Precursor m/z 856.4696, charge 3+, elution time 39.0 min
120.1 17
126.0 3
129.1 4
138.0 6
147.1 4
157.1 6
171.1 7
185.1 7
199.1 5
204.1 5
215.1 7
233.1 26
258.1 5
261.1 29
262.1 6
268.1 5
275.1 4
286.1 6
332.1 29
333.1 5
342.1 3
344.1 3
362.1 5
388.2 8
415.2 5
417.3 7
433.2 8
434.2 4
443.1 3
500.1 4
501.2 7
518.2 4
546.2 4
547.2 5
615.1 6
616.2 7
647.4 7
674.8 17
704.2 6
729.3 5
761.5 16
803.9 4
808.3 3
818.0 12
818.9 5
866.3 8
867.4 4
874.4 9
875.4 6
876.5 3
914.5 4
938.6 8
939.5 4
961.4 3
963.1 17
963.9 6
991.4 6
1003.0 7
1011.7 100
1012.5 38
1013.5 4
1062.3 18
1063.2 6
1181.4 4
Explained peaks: y1 +K 147.1 | y2 +Q 275.1 | y2^2 138.0 | y3 +L 388.2 | y4 +I 501.2 | y5 +D 616.2 | y6 +L 729.3 | y9 +WEH 1181.4 | y15^2 914.5 | y16^2 +P 963.1 | y17^2 +P 1011.7 | y17^3 674.8 | y18^2 +T 1062.3 | b2 +FL 261.1 | b3 +A 332.1 | b5 +IT 546.2 | y1-18 129.1 | y2-17 258.1 | a2 233.1 | immonium F 120.1
Best match: FLAITPPFTGDILWEHLDILQK
Estimated confidence: 99%
Other possibilities: none
Molecular formula: C124H187N27O32
Cleavages seen: 13 of 21
Organism: Drosophila melanogaster
Observed mass: 2566.387 Da

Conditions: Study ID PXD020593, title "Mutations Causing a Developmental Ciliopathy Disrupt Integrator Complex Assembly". Species in the dataset: Drosophila melanogaster and Homo sapiens. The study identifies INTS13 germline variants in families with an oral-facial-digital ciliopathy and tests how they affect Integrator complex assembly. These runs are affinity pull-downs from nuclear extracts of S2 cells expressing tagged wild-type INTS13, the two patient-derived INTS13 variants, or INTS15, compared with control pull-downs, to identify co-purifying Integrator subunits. Recorded for this sample: strain: S2. Digestion protease: trypsin. MS instrument: Orbitrap Fusion. Expect fragment mass errors of up to 0.5 m/z.